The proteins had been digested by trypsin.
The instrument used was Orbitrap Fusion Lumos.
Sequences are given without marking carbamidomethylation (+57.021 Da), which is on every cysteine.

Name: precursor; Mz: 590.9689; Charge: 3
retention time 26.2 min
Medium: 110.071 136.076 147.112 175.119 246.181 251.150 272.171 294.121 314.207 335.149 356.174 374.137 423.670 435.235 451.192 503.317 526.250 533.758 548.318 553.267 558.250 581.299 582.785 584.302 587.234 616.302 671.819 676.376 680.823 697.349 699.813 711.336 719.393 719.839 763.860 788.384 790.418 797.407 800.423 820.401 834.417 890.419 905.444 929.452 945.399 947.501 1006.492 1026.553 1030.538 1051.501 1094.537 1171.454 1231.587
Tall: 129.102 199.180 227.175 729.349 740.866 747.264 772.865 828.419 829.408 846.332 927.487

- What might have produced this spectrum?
  * ILSPEHM[+15.9949]LDSEEKVK: 0.99

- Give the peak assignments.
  {"y1": 147.112, "y2": 246.181, "y4": 503.317, "y6": 719.393, "y7": 834.417, "y8": 947.501, "y9": 1094.537, "y10": 1231.587, "y10++": 616.302, "y11++": 680.823, "y12++": 729.349, "y13++": 772.865, "y14++": 829.408, "b2": 227.175, "b3": 314.207, "y1-H2O": 129.102, "y9-CH4SO": 1030.538, "y10-CH4SO++": 584.302, "y11-H2O++": 671.819, "y12-CH4SO++": 697.349, "y13-CH4SO++": 740.866, "y13-H2O++": 763.860, "y14-CH4SO++": 797.407, "y14-H2O++": 820.401, "a2": 199.180, "internal SPEH": 451.192, "imm(H)": 110.071}
Likely also present: DREQISVVVCHDCR (3+, m/z 591.61): y1 175.119, y2 335.149, y4 587.234, y5 747.264, b7 828.419, y6 846.332, b8 927.487, y7 945.399, b9 1026.553